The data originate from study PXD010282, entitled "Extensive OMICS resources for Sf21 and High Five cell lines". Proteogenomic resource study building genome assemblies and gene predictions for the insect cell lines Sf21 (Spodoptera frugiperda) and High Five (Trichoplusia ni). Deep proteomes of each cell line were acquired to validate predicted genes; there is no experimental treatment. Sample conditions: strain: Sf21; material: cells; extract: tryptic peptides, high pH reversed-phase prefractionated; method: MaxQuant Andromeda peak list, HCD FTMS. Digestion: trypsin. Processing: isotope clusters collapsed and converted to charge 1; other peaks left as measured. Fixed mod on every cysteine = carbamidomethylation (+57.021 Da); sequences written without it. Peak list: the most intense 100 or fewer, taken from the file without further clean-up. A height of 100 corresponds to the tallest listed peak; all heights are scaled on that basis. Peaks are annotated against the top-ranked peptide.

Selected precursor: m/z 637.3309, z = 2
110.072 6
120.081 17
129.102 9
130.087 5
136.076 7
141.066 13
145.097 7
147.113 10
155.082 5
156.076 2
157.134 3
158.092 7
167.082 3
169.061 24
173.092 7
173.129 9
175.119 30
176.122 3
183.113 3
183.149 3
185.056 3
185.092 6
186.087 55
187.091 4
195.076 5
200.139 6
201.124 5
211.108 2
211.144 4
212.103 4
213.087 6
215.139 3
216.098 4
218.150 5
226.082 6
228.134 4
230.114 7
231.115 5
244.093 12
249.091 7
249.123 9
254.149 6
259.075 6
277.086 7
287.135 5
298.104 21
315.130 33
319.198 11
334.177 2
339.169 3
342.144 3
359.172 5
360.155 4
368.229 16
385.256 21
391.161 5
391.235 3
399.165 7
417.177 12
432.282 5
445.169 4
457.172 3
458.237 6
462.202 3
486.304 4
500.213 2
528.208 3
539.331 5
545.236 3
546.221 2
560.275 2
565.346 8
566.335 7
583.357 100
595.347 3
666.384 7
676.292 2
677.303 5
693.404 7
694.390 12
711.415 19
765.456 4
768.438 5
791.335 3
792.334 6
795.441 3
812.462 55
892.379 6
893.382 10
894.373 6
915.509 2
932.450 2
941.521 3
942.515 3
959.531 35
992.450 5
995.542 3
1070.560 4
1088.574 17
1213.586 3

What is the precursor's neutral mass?
1272.647 Da, where the mass equals 2 times (m/z − 1.00728).

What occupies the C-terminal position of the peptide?
Arginine (R).

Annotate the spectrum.
120.081 imm. F | 158.092 a2 | 169.061 b2-NH3 | 175.119 y1 | 176.122 y1 13C | 183.149 internal PI-CO | 186.087 b2 | 187.091 b2 13C | 211.144 internal PI | 212.103 internal TQ-H2O | 216.098 internal NE-CO | 226.082 internal NE-H2O | 230.114 internal TQ | 231.115 internal FT-H2O | 244.093 internal NE | 249.123 internal FT | 287.135 a3 | 298.104 b3-NH3 | 315.130 b3 | 368.229 y3-NH3 | 385.256 y3 | 391.161 internal NEF | 445.169 b4-NH3 | 462.202 b4 | 486.304 y4 | 545.236 b5-H2O | 546.221 b5-NH3 | 565.346 y5-H2O | 566.335 y5-NH3 | 583.357 y5 | 693.404 y6-H2O | 694.390 y6-NH3 | 711.415 y6 | 795.441 y7-NH3 | 812.462 y7 | 941.521 y8-H2O | 959.531 y8 | 1070.560 y9-H2O | 1088.574 y9

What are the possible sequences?
  ANEFTQPTPIR | 99%

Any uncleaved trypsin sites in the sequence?
No site was missed.